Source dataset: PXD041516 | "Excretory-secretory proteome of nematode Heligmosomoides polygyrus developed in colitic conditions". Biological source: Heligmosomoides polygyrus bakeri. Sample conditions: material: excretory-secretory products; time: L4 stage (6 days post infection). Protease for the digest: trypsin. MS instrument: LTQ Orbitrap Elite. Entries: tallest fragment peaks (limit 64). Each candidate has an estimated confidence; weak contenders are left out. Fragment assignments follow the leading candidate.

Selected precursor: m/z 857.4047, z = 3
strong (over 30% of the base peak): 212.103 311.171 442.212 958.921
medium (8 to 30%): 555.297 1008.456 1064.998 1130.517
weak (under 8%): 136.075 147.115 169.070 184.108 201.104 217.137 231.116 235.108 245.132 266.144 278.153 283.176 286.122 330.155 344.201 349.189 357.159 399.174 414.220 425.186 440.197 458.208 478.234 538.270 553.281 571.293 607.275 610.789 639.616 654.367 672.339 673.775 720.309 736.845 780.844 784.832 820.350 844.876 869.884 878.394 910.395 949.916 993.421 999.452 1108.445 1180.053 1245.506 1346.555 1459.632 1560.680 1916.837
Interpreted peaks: y1 +K at 147.115; y2 +M at 278.153; y3 +A at 349.189; y4 +E at 478.234; y5 +E at 607.275; y8 +EAA at 878.394; y9 +D at 993.421; y10 +D at 1108.445; y11 +H at 1245.506; y12 +T at 1346.555; y12 2+ at 673.775; y13 +I at 1459.632; y14 +T at 1560.680; y14 2+ at 780.844; y16 2+ +GA at 844.876; y17 2+ +M at 910.395; y18 +P at 1916.837; y18 2+ at 958.921; y19 2+ +V at 1008.456; y20 2+ +L at 1064.998; y21 2+ +M at 1130.517; y22 2+ +V at 1180.053; b2 +(+26)-AN at 212.103; b3 +V at 311.171; b4 +M at 442.212; b5 +L at 555.297; b6 +V at 654.367; y18-H2O 2+ at 949.916; y19-H2O 2+ at 999.452; b4-NH3 at 425.186; b5-NH3 at 538.270; a2 at 184.108; a3 at 283.176; a4 at 414.220; internal ML-CO at 217.137; internal VM at 231.116; internal ML at 245.132; internal PMG at 286.122; internal VML at 344.201; internal PMGA at 357.159; internal PMGAT at 458.208; internal PMGATI at 571.293
Best hit: (+26)-ANVMLVPMGATITHDDEAAEEAMK, strong, 85%; alternatively other, very weak, 15%
Calculated mass: 2569.1862 Da | Precursor error: +2.3 ppm | Share of listed intensity explained: 92% | Bonds covered: 19 of 23 | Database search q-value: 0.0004 | Protein's organism: Heligmosomoides polygyrus | Precursor neutral mass: 2569.192 Da | Residues the ladder does not order: A1-N2, G9-A10, E17-A19